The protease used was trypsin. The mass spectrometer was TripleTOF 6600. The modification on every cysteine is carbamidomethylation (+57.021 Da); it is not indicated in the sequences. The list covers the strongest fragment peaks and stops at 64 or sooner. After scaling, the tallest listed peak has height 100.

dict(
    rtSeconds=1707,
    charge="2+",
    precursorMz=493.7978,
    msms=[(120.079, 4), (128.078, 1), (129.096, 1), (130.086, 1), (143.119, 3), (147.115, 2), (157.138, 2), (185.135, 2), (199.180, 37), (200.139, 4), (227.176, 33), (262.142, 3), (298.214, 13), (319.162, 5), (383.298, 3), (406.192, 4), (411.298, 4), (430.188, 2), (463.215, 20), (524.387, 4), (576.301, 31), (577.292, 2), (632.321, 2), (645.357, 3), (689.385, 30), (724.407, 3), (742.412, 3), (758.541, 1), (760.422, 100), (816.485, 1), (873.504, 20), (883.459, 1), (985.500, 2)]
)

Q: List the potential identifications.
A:
1. ILALLGSGDK: 0.99

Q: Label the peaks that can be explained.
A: y1-NH3 (130.086), y1 (147.115), a2 (199.180), b2 (227.176), y2 (262.142), b3 (298.214), y3 (319.162), y4 (406.192), b4 (411.298), y5 (463.215), b5 (524.387), y6 (576.301), y7 (689.385), y8-H2O (742.412), y8 (760.422), y9 (873.504)

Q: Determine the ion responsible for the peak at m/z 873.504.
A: The signal at m/z 873.504 corresponds to y9, namely the last 9 residues (LALLGSGDK), charge 1+.

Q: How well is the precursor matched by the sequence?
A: The theoretical m/z is 493.7977, which gives an error of +0.3 ppm.

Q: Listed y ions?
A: y1, y2, y3, y4, y5, y6, y7, y8 and y9.

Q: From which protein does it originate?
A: AP-4 complex subunit epsilon (LOC101506239, A0A1S2YT50), residues 257 to 266.